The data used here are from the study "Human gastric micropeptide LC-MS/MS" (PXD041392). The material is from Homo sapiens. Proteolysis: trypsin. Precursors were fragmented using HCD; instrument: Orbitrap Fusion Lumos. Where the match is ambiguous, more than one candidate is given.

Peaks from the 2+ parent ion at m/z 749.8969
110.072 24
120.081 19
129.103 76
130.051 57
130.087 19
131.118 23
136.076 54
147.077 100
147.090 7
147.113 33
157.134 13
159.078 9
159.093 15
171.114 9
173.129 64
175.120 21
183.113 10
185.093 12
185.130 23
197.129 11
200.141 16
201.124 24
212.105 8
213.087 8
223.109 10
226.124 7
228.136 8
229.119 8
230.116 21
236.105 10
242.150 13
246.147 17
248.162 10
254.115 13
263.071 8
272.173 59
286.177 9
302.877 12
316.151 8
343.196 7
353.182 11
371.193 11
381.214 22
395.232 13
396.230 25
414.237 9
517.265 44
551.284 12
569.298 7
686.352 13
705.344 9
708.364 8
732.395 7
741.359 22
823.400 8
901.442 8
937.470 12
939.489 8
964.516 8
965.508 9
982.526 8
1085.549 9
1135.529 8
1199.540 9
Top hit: ALTQPSPVSTPSSVQ
Posterior probability: 0.99
Chemical formula: C64H107N17O24; Error: +7.8 ppm; Matched intensity: 34%; Bonds covered: 7 of 14; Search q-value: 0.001; Protein match: Anion exchange protein 2 (SLC4A2, P04920); Observed mass: 1497.779 Da; Peptide ends: one end was not made by the enzyme; Order taken from the database: A1-L2, P5-V8, S9-T10, P11-S13
Peak labels: y1-NH3 = 130.051, y1 = 147.077, a2 = 157.134, b2 = 185.130, y2-H2O = 228.136, y2-NH3 = 229.119, y2 = 246.147, b3 = 286.177, y3-NH3 = 316.151, int(SPVS) = 371.193, int(PSPV) = 381.214, b4-H2O = 396.230, b4 = 414.237, y5 = 517.265, int(PSPVST) = 569.298, y7 = 705.344, b10-H2O = 964.516, b10-NH3 = 965.508, b10 = 982.526, y11 = 1085.549